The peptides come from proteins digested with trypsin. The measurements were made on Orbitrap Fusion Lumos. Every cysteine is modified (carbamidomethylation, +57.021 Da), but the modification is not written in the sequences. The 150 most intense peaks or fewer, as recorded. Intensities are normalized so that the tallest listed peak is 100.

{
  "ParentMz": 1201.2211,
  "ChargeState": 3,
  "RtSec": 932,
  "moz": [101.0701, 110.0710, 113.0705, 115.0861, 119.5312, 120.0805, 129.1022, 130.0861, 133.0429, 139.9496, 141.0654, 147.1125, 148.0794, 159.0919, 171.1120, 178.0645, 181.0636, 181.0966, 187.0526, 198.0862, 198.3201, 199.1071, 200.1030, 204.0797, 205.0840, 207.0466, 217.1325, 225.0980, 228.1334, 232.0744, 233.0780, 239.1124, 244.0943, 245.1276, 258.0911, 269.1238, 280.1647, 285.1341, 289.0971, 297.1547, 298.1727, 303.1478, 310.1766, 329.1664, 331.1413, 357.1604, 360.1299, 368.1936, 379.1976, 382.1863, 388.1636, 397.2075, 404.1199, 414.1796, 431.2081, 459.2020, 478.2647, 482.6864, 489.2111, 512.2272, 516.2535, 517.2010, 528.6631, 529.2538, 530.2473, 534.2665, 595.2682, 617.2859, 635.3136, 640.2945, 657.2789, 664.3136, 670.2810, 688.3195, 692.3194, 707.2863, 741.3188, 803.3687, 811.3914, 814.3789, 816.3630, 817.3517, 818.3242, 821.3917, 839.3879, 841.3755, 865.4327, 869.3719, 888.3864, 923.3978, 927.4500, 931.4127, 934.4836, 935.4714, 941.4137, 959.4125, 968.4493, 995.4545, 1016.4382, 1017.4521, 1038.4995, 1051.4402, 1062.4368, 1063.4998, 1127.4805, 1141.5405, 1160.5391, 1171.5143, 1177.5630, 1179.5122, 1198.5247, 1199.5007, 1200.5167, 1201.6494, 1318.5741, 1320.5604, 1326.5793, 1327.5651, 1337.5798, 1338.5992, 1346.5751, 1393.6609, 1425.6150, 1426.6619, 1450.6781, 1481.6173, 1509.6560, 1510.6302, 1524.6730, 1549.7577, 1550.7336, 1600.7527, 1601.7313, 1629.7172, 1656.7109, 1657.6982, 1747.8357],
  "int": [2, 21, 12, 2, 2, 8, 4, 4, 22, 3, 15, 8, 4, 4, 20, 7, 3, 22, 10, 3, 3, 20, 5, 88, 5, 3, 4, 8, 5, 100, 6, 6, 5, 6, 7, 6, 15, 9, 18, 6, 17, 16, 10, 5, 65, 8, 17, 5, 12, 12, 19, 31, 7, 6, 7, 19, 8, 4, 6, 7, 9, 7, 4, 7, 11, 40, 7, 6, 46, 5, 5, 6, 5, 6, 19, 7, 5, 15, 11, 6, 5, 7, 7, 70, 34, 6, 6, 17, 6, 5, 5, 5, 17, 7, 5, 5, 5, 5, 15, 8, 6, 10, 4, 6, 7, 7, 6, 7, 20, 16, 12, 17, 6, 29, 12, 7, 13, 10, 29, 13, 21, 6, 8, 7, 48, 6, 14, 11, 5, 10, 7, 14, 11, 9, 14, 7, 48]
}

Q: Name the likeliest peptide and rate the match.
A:
1. CAVGAACQPFHFYFPTPTVLCNEIWTHSYK, 0.99

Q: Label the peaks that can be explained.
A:
mz,ion
232.0744,b2
204.0797,a2
821.3917,y6
331.1413,b3
1450.6781,y11
1747.8357,y14
635.3136,y5
534.2665,y4
839.3879,int(PFHFYF)
397.2075,y3
1337.5798,y10
133.0429,a1
1346.5751,b12
110.0710,Imm-H
1177.5630,y9
199.1071,y3^2+
171.1120,int(AV)
692.3194,int(PFHFY)
459.2020,b5
388.1636,b4
289.0971,int(CQ)
934.4836,y7
1199.5007,b11
360.1299,int(ACQ)
303.1478,a3
1656.7109,b14
1509.6560,b13
382.1863,int(PFH)
379.1976,y3-18
1318.5741,a12
530.2473,b6
310.1766,y2
1549.7577,y12
516.2535,y4-18
285.1341,int(FH)
147.1125,y1
225.0980,int(HS)
120.0805,Imm-F
512.2272,b6-18
431.2081,a5
1171.5143,a11
595.2682,int(FHFY)
818.3242,b8
404.1199,int(CNE)
1320.5604,y10-17
529.2538,int(PFHF)
489.2111,int(THSY)
239.1124,int(TH)
865.4327,y14-18^2+
233.0780,b2 M+1
1038.4995,y17-17^2+
245.1276,int(PF)
1160.5391,y9-17
228.1334,int(AVG)
200.1030,int(GAA)
244.0943,int(NE)
205.0840,a2 M+1
1062.4368,b10
129.1022,y1-18
130.0861,y1-17
159.0919,Imm-W
217.1325,int(PF-28)
101.0701,Imm-Q

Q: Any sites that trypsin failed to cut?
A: Count: 0.